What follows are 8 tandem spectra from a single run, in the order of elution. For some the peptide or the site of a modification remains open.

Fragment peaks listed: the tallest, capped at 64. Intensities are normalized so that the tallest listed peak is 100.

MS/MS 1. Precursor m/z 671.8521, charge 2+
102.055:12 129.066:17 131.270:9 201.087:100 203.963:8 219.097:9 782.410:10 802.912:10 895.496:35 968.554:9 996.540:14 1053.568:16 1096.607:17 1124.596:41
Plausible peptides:
  VLDRPNSLTGAEA (fairly confident, 90%)
Theoretical neutral mass: 1341.6888 Da; Precursor mass error: +0.6 ppm; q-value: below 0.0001
Matched peaks: {"y2 +EA": 219.097, "b7": 782.410, "b8 +L": 895.496, "b9 +T": 996.540, "b10 +G": 1053.568, "b11 +A": 1124.596, "y2-H2O": 201.087, "a9": 968.554, "a11": 1096.607, "internal GA": 129.066, "imm. E": 102.055}

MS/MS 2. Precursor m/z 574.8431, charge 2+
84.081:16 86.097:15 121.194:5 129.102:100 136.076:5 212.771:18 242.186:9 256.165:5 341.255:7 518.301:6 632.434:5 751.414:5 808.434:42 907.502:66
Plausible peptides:
  IKVGTFTLNR (fairly confident, 90%)
Theoretical neutral mass: 1147.6713 Da; Precursor mass error: +0.3 ppm; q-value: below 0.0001
Matched peaks: {"y6": 751.414, "y7 +G": 808.434, "y8 +V": 907.502, "y9^2 +K": 518.301, "b2 +IK": 242.186, "b3 +V": 341.255, "imm. K-NH3": 84.081, "imm. L/I": 86.097}

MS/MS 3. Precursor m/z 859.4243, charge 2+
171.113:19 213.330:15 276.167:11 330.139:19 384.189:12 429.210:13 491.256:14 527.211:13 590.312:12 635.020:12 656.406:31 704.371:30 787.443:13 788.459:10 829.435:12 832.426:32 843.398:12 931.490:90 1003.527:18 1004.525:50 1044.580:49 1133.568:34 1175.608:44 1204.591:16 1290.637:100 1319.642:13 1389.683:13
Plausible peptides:
  IGAGTDAESEMGPLITR (fairly confident, 90%)
Theoretical neutral mass: 1716.8352 Da; Precursor mass error: -0.7 ppm; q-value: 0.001
Matched peaks: {"y2 +TR": 276.167, "y6": 656.406, "y7 +M": 787.443, "y9 +SE": 1003.527, "b2 +IG": 171.113}
Further peaks fit a co-eluting peptide: SGANVDMIVQNVSATGR, charge 2, m/z 859.93; its peaks: b4 330.139, b5 429.210, y5 491.256, y7 704.371, y8 832.426, y9 931.490, y10 1044.580

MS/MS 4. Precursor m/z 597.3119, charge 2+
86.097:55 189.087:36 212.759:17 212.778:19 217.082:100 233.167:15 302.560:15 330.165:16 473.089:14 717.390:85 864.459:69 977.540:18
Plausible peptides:
  SELFSVDQLR (fairly confident, 90%)
Theoretical neutral mass: 1192.6088 Da; Precursor mass error: +0.4 ppm; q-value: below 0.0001
Matched peaks: {"y6": 717.390, "y7 +F": 864.459, "y8 +L": 977.540, "b2 +SE": 217.082, "b3 +L": 330.165, "a2": 189.087, "imm. L/I": 86.097}

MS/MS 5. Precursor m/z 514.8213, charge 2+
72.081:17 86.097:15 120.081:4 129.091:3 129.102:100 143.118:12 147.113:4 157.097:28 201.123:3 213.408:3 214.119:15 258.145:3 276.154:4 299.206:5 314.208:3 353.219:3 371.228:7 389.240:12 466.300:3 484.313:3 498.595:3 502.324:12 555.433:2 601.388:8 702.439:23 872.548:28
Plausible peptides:
  GVGLTVLLEK (confident, 99%)
Theoretical neutral mass: 1027.6277 Da; Precursor mass error: +0.3 ppm; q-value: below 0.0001
Matched peaks: {"y1 +K": 147.113, "y2 +E": 276.154, "y3 +L": 389.240, "y4 +L": 502.324, "y5 +V": 601.388, "y6 +T": 702.439, "y8 +GL": 872.548, "b2 +GV": 157.097, "b3 +G": 214.119, "y2-H2O": 258.145, "y3-H2O": 371.228, "y4-H2O": 484.313, "a2": 129.102, "internal TV": 201.123, "internal LTV": 314.208, "imm. V": 72.081, "imm. L/I": 86.097}

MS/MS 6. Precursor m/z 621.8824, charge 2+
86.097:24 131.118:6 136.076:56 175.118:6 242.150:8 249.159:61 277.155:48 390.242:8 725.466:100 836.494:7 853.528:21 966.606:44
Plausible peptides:
  YLLQPNLLLR (fairly confident, 90%)
Theoretical neutral mass: 1241.7496 Da; Precursor mass error: +0.5 ppm; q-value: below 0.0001
Matched peaks: {"y1 +R": 175.118, "y6": 725.466, "y7 +Q": 853.528, "y8 +L": 966.606, "b2 +YL": 277.155, "b3 +L": 390.242, "y7-NH3": 836.494, "a2": 249.159, "internal LQ": 242.150, "imm. L/I": 86.097, "imm. Y": 136.076}

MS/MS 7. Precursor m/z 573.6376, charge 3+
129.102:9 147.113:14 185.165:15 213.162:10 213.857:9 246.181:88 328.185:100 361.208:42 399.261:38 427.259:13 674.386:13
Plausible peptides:
  VLDEVGITC(cam)SVGVAATK (tentative, 60%)
Matched peaks: {"y1 +K": 147.113, "b2 +VL": 213.162, "b3 +D": 328.185, "y1-H2O": 129.102, "a2": 185.165}

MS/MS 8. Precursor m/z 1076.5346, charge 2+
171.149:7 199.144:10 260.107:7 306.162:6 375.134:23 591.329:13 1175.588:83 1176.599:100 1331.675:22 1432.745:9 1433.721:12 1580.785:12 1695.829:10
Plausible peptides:
  VVMQDFTGVPC(cam)IVDLATMR (fairly confident, 90%)
Theoretical neutral mass: 2151.0527 Da; Precursor mass error: +0.9 ppm; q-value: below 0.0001
Matched peaks: {"y2 +MR": 306.162, "y5 +LAT": 591.329, "y10": 1175.588, "y12 +GV": 1331.675, "y13 +T": 1432.745, "b2 +VV": 199.144, "a2": 171.149, "internal MQ": 260.107, "internal MQD": 375.134, "y10 iso1": 1176.599}

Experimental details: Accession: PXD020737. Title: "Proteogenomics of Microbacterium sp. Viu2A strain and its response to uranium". Sample from Microbacterium sp. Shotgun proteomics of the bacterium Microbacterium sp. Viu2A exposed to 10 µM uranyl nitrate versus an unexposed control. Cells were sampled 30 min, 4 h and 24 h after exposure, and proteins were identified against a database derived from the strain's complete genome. Sample details: strain: Viu2A. The sample was digested using trypsin. The mass spectrometer was Q Exactive HF.